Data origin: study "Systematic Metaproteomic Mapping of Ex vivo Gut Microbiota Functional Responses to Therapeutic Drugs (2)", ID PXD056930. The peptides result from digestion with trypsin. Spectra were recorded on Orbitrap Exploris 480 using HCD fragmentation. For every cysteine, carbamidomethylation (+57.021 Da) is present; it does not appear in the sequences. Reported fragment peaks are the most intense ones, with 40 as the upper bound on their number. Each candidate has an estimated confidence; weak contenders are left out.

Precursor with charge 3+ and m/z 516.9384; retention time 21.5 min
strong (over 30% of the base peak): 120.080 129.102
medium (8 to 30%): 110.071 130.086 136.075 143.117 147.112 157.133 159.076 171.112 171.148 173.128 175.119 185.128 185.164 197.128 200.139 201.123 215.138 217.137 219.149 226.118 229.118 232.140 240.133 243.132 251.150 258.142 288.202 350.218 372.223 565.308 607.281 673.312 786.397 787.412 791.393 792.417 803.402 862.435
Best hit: LHVTNPTLGEDPQK
ID confidence: 99%
Mods: none | Molecular formula: C67H109N19O23 | Calculated monoisotopic mass: 1547.7944 Da | Error: -0.6 ppm | Matched intensity: 37% | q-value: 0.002
Matched peaks: 129.102 y1-18, 372.223 y3, 147.112 y1, 673.312 y6, 565.308 b5, 110.071 Imm-H, 786.397 y7, 251.150 b2, 130.086 y1-17, 258.142 y2-17, 350.218 b3